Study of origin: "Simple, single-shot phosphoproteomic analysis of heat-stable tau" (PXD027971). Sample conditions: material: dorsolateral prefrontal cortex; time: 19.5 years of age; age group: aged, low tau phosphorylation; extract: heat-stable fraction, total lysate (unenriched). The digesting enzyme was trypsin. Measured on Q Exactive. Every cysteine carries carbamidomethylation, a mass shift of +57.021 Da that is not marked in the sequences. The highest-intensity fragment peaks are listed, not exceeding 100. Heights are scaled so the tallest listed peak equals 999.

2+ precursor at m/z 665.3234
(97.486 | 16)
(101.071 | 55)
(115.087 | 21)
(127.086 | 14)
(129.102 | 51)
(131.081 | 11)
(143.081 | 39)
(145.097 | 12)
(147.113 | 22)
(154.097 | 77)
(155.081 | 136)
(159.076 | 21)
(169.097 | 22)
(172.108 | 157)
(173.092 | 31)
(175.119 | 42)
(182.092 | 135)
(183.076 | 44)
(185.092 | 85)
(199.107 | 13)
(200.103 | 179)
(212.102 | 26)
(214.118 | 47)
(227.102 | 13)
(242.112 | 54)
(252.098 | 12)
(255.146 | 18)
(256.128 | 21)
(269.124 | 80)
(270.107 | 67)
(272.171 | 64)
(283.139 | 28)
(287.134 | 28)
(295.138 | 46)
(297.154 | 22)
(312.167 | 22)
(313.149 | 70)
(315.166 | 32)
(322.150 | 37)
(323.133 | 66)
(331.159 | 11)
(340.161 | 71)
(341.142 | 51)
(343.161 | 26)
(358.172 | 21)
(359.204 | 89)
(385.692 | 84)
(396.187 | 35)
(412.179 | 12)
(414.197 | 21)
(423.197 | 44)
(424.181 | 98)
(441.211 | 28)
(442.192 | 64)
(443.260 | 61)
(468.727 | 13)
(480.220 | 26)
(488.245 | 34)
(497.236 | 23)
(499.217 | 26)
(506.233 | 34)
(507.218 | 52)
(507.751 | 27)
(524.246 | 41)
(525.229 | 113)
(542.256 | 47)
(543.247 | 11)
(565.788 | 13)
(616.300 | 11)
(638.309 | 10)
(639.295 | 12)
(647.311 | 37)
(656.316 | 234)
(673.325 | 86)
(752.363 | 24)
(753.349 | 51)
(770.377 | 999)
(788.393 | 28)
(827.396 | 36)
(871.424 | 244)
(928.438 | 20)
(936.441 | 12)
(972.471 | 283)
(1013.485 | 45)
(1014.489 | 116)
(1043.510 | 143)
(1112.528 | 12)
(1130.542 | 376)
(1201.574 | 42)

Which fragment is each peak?
y1 +R 175.119, y2 +P 272.171, y3 +S 359.204, y4 +E 488.245, y5 +Q 616.300, y6 +G 673.325, y7 +P 770.377, y7^2 385.692, y8 +T 871.424, y9 +T 972.471, y10 +A 1043.510, y11 +S 1130.542, y12 +A 1201.574, b2 +QA 200.103, b3 +S 287.134, b4 +A 358.172, y2-17 255.146, y7-18 752.363, y7-17 753.349, y11-18 1112.528, b2-18 182.092, b2-17 183.076, b3-18 269.124, b3-17 270.107, b4-18 340.161, b4-17 341.142, b5-18 441.211, b5-17 442.192, b6-18 542.256, a1 101.071, a2 172.108, parent-18^2 656.316, internal-PG-28 127.086, internal-AS-28 131.081, internal-AT-28 145.097, internal-PG 155.081, internal-AS 159.076, internal-AT 173.092, internal-SP 185.092, internal-TP 199.107, internal-TPG 256.128, internal-PGQ 283.139, internal-ASAT 331.159, internal-PGQE 412.179, internal-PGQES 499.217

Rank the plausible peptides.
QASATTPGQESPR, probability 99%
Probably mixed in: AAATPESQEPQAK (2+), giving b2 143.081, y1 147.113, b3 214.118, b4 315.166, y4 443.260, y9 1013.485